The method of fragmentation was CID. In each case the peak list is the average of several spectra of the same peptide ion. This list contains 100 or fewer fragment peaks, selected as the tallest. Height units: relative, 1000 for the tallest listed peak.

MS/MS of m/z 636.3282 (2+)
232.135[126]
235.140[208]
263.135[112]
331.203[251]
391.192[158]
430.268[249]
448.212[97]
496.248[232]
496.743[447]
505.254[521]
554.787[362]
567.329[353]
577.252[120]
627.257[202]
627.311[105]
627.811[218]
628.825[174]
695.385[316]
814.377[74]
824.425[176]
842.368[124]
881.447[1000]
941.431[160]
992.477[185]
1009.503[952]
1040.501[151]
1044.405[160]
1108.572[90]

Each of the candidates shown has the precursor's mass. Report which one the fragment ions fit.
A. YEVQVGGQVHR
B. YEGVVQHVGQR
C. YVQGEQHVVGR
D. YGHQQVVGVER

The answer is YVQGEQHVVGR, option C. How many b and y ions does each candidate match? 2 for A, 2 for B, 18 for C and 2 for D.

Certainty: 99%
Matched peaks:
mz,ion
232.135,y2
235.140,a2
263.135,b2
331.203,y3
391.192,b3
430.268,y4
448.212,b4
496.248,y9-H2O^2
496.743,y9-NH3^2
505.254,y9^2
554.787,y10^2
567.329,y5
577.252,b5
627.311,parent-H2O^2
627.811,parent-NH3^2
695.385,y6
814.377,a7
824.425,y7
842.368,b7
881.447,y8
941.431,b8
992.477,y9-NH3
1009.503,y9
1040.501,b9
1108.572,y10